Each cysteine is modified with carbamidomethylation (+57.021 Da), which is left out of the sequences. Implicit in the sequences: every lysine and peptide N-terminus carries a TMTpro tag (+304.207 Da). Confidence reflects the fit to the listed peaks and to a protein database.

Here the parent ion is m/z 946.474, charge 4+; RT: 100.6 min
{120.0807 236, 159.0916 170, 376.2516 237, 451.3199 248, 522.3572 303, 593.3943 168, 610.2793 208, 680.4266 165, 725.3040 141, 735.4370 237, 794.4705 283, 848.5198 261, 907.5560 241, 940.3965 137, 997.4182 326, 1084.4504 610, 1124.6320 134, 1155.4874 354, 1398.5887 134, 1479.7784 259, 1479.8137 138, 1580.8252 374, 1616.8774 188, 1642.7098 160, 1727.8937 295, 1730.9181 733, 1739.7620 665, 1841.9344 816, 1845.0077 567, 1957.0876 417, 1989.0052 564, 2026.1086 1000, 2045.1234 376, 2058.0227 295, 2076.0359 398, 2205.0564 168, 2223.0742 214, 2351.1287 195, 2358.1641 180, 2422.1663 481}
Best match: APVYLFEQVQHNLLSPPFGWASGSQDSSSSSR (confidence 0.99)
Elemental formula: C163[13C]7H253N43[15N]2O53 | Calculated monoisotopic mass: 3781.8661 Da | Share of listed intensity explained: 50% | Backbone bonds with an ion: 17 of 31 | Observed mass: 3781.867 Da | Residues the ladder does not order: P2-Y4, F6-E7, Q8-Q10, P17-F18, G19-W20, S24-Q25, S27-R32
Assignments:
{120.0807 236 imm. F, 159.0916 170 imm. W, 376.2516 237 b1, 451.3199 248 none, 522.3572 303 none, 593.3943 168 none, 610.2793 208 y6, 680.4266 165 none, 725.3040 141 y7, 735.4370 237 b4, 794.4705 283 none, 848.5198 261 b5, 907.5560 241 none, 940.3965 137 y9, 997.4182 326 y10, 1084.4504 610 y11, 1124.6320 134 b7, 1155.4874 354 y12, 1398.5887 134 y14, 1479.7784 259 none, 1479.8137 138 b10, 1580.8252 374 none, 1616.8774 188 b11, 1642.7098 160 y16, 1727.8937 295 none, 1730.9181 733 b12, 1739.7620 665 y17, 1841.9344 816 none, 1845.0077 567 none, 1957.0876 417 b14, 1989.0052 564 none, 2026.1086 1000 b15-H2O, 2045.1234 376 none, 2058.0227 295 none, 2076.0359 398 none, 2205.0564 168 none, 2223.0742 214 none, 2351.1287 195 none, 2358.1641 180 none, 2422.1663 481 none}

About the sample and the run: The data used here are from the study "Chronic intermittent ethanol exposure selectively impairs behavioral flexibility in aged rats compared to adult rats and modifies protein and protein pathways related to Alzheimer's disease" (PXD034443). Biological source: Rattus norvegicus. Sample details: material: hippocampus; time: aged (70 weeks old at start); tmt mix: ethanol gavage and water gavage rats; fraction: 20. The digesting enzyme was trypsin. The mass spectrometer used for acquisition was Q Exactive HF.